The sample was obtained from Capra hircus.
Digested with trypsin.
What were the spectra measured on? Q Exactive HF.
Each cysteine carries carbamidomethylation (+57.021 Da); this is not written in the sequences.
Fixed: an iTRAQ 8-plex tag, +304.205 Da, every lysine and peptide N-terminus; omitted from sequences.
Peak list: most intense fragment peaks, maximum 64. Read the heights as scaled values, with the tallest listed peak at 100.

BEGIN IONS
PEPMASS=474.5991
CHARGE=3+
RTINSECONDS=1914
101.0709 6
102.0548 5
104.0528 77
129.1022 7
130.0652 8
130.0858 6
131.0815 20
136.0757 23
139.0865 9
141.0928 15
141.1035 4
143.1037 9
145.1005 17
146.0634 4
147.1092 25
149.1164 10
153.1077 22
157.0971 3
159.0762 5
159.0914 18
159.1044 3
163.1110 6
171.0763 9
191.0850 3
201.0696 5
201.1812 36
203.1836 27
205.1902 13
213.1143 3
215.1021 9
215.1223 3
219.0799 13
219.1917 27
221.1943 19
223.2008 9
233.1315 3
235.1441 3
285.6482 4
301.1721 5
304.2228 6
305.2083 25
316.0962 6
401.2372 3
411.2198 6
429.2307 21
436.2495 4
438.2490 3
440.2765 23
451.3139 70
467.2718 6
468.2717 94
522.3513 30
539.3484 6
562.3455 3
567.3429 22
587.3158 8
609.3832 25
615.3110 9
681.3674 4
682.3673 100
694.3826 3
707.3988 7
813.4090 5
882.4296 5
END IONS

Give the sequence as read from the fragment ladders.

The precursor at m/z 474.5991, charge 3+, has a neutral mass of 1420.775 Da.

The y-ion series, read from the C-terminus, with a start of 19.018 (water plus a proton):
y1 451.3139: +432.2961 = K(+304.21)
y2 522.3513: +71.0374 = A
y3 609.3832: +87.0319 = S
From the last y ion to the intact peptide (MH+): 812.40 = an unresolved gap

The b ions, taken from the N-terminus, build up from a proton (1.007):
b1 468.2717: +467.2644 = Y with the terminal +304.21
b2 567.3429: +99.0712 = V
b3 682.3673: +115.0244 = D
b4 813.4090: +131.0417 = M
Last b ion to whole peptide (MH+, less water): 590.36 = an unresolved gap

YVDMSAK, calculated mass 1420.785 Da, is the peptide that was matched.

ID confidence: 0.99
Peak identities:
104.0528  imm M
131.0815  int(SA-CO)
136.0757  imm Y
159.0762  int(SA)
191.0850  int(MS-CO)
201.0696  int(MS-H2O)
215.1021  int(VD)
219.0799  int(MS)
305.2083  intact tag
440.2765  a1
451.3139  y1
468.2717  b1
522.3513  y2
539.3484  a2
567.3429  b2
609.3832  y3
682.3673  b3
813.4090  b4
882.4296  b5-H2O